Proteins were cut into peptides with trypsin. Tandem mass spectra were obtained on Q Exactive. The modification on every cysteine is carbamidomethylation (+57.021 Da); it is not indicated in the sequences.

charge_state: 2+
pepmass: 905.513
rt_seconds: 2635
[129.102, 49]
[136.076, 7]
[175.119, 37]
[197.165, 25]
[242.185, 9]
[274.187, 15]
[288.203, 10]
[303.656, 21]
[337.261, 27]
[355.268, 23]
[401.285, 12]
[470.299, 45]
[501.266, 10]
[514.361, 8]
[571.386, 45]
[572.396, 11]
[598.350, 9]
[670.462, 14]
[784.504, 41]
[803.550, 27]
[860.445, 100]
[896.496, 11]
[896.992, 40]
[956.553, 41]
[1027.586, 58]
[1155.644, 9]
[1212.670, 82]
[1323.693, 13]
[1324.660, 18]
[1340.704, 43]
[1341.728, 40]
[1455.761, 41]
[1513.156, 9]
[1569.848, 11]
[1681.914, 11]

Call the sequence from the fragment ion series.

Precursor m/z = 905.513, charge = 2+, neutral mass = 1809.011 Da.

y series, C-terminal end first, starting from the mass of water plus a proton (19.018):
y1 175.119: +156.101 = R
y2 288.203: +113.084 = L/I
y3 401.285: +113.082 = L/I
y4 514.361: +113.076 = L/I
y5 571.386: +57.025 = G
y6 670.462: +99.076 = V
y7 784.504: +114.042 = N
y9 956.553: +172.049 = maybe D + G; order not shown
y10 1027.586: +71.033 = A
y11 1155.644: +128.058 = Q
y12 1212.670: +57.026 = G
y14 1455.761: +243.091 = maybe D + Q, or E + N, or G + W; order not shown
y16 1681.914: +226.153 = possibly L/I + L/I
Last y -> MH+ (whole peptide): 128.10 = K

With a proton (1.007) as the starting point, the b ladder from the N-terminus reads:
b2 242.185: +241.178 = maybe K + L/I; order not shown
b3 355.268: +113.083 = L/I
b4 470.299: +115.031 = D
b5 598.350: +128.051 = Q

b 242.185 plus y 1681.914 differs from the neutral mass plus two protons by 113.07 = L/I

Sequence with mass gaps: KLLDQGQA[172.049 Da]NVGLLLR. Each L may be isoleucine.

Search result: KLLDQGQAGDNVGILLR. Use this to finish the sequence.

- GD: calculated 172.048, observed 172.049
The peptide's calculated mass is 1809.011 Da.

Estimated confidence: 99%
Fragment matches: y1 = 175.119, b2 = 242.185, y2 = 288.203, b3-H2O = 337.261, b3 = 355.268, y3 = 401.285, b4 = 470.299, y4 = 514.361, y5 = 571.386, b5 = 598.350, y6 = 670.462, y7 = 784.504, parent-H2O++ = 896.496, parent-NH3++ = 896.992, y9 = 956.553, y10 = 1027.586, y11 = 1155.644, y12 = 1212.670, y13-NH3 = 1323.693, y13 = 1340.704, y14 = 1455.761, y16 = 1681.914